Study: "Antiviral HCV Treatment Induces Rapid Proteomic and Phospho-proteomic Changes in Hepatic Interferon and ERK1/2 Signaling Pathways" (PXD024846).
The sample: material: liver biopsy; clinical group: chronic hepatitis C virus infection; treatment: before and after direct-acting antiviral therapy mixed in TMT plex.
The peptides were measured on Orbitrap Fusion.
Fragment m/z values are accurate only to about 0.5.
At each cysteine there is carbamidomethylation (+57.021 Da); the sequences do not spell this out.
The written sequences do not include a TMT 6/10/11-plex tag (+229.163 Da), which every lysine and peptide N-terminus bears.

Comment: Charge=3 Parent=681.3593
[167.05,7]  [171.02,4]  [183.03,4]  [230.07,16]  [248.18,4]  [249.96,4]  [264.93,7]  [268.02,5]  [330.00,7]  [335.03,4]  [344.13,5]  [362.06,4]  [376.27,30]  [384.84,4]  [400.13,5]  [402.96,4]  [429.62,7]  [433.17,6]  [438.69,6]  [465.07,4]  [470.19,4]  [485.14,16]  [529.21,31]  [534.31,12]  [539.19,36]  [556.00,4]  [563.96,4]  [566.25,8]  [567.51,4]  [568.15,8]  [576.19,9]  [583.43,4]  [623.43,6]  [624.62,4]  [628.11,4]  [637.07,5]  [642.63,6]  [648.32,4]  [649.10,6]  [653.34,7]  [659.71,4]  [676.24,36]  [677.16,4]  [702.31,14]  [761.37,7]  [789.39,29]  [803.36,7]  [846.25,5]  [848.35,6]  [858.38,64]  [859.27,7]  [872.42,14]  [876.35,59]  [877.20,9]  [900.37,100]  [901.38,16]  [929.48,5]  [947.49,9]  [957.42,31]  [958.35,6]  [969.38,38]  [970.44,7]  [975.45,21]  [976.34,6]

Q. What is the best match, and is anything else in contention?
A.
1) GLEFLSVPS(+79.97)TYYK - probable, 90%
2) GLEFLSVPST(+79.97)YYK - unlikely, 10%
The site of the modification is ambiguous.

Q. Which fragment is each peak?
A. b6-H2O = 858.38 | b6 = 876.35 | y6-H3PO4 = 969.38 | b4 = 676.24 | y2 = 539.19 | b3 = 529.21 | b7-H2O = 957.42 | y1 = 376.27 | b5 = 789.39 | b7 = 975.45 | y6-H3PO4^2 = 485.14 | y5-H3PO4 = 872.42 | y3 = 702.31 | y6^2 = 534.31 | a7 = 947.49 | b6 iso1 = 877.20 | y4 = 803.36 | b6-H2O iso1 = 859.27 | b7-H2O iso1 = 958.35 | b6^2 = 438.69 | b7 iso1 = 976.34 | b2 = 400.13 | b4 iso1 = 677.16

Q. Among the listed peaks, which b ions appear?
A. b2, b3, b4, b5, b6 and b7.

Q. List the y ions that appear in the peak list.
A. y1, y2, y3, y4 and y6.

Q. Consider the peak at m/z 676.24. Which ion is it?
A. That peak, m/z 676.24, is b4: the first 4 residues (GLEF), charge 1+.